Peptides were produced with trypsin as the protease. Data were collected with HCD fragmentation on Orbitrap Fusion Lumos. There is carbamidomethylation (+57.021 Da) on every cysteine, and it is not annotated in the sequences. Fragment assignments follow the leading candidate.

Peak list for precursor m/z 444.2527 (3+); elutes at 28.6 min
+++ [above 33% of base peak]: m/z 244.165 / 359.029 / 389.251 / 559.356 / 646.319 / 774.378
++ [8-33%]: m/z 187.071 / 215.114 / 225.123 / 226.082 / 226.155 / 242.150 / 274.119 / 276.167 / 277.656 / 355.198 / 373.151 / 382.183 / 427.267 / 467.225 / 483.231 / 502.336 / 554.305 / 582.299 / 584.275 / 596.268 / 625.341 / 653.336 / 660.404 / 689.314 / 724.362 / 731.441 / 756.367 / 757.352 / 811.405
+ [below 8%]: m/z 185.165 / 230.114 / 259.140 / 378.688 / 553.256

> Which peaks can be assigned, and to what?
y2 (276.167), y3 (389.251), y4 (502.336), y5 (559.356), y6 (660.404), y7 (731.441), b2 (187.071), y2-NH3 (259.140), b3-H2O (226.082), b4-H2O (382.183), b5-H2O (483.231), b6-H2O (582.299), b7-H2O (653.336), b9-H2O (811.405), internal ATG (230.114)

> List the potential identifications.
- EGGRTVATGLITR (firm)

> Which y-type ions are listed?
y2, y3, y4, y5, y6 and y7.

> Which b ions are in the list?
b2.